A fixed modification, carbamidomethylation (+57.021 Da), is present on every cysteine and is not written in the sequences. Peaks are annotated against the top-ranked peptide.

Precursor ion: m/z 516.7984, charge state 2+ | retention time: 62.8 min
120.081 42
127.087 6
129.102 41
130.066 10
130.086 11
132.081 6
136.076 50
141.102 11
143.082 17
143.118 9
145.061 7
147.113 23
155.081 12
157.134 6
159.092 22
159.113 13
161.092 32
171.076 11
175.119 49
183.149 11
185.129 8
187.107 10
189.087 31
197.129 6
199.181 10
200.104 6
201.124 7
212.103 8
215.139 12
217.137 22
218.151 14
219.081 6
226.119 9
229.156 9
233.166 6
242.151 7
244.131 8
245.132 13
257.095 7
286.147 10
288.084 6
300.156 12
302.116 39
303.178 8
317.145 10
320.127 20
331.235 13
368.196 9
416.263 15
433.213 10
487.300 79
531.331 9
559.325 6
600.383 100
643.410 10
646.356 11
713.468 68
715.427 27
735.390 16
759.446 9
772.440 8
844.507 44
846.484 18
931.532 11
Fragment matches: 175.119 -> y1 | 303.178 -> y2 | 416.263 -> y3 | 487.300 -> y4 | 600.383 -> y5 | 713.468 -> y6 | 844.507 -> y7 | 931.532 -> y8 | 189.087 -> b2 | 320.127 -> b3 | 433.213 -> b4 | 171.076 -> b2-H2O | 302.116 -> b3-H2O | 161.092 -> a2 | 157.134 -> int(IA-CO) | 185.129 -> int(IA) | 217.137 -> int(ML-CO) | 219.081 -> int(SM) | 242.151 -> int(LQ) | 245.132 -> int(ML)
Best candidate: TSMLIALQR
ID confidence: 99%
PTMs: none | Formula: C44H81N13O13S | Error: +2.4 ppm | Intensity explained: 50% | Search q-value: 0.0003 | Protein: Acyltransferase MbtK/IucB-like conserved domain-containing protein (SEUCBS140593_002244, A0ABP0B4Z3) | Residues: 405-413 | Observed mass: 1031.582 Da

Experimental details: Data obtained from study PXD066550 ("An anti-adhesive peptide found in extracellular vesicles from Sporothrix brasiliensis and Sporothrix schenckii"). The sample analysed here came from Sporothrix sp. Extracellular vesicles were isolated from two sporotrichosis agents, Sporothrix brasiliensis and Sporothrix schenckii, grown on solid medium, and their protein cargo was characterised by label-free proteomics to find shared and species-specific components. Three biological replicates per species were run, mostly in technical duplicate. The protein sample was treated with trypsin for digestion. Mass spectrometer Orbitrap Exploris 480, fragmentation HCD.